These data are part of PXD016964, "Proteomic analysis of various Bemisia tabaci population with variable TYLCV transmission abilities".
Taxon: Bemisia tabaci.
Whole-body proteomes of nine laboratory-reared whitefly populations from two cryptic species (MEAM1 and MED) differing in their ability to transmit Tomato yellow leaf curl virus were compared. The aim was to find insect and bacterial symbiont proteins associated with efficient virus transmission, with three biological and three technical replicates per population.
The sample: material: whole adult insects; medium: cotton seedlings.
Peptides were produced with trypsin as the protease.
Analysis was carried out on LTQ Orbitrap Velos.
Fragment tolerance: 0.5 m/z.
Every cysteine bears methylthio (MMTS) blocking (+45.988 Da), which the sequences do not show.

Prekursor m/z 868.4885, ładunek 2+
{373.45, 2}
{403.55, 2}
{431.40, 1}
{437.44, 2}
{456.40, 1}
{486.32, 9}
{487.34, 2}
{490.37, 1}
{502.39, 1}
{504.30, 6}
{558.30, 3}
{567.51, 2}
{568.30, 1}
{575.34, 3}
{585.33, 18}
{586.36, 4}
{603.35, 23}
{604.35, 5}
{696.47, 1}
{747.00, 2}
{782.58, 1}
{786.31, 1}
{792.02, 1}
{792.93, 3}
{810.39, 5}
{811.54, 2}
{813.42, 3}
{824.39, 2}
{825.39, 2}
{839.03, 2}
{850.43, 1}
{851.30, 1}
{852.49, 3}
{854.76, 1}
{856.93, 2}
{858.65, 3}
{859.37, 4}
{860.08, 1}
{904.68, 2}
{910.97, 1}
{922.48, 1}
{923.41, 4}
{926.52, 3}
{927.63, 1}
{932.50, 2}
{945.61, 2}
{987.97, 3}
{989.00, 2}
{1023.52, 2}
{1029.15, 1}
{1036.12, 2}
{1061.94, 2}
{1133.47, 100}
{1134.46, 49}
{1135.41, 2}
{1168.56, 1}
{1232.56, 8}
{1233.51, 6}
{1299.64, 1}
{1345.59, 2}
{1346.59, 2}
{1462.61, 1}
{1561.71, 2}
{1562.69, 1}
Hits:
  TAAFLVPILNQMYVR | 0.90
Precursor error: +7.7 ppm
Bonds covered: 6 of 14
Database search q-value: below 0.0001
Taxon: Bemisia tabaci
Measured neutral mass: 1734.962 Da
Residues whose order the peaks leave open: T1-A3, P7-I8, N10-R15
Annotated peaks: 486.32 [b5-H2O]; 487.34 [b5-H2O+i]; 504.30 [b5]; 575.34 [a6]; 585.33 [b6-H2O]; 586.36 [b6-H2O+i]; 603.35 [b6]; 604.35 [b6+i]; 747.00 [y12²⁺]; 810.39 [y6]; 811.54 [y6+i]; 813.42 [b8]; 859.37 [p-H2O²⁺]; 923.41 [y7]; 926.52 [b9]; 927.63 [b9+i]; 1133.47 [y9]; 1134.46 [y9+i]; 1232.56 [y10]; 1233.51 [y10+i]; 1345.59 [y11]; 1346.59 [y11+i]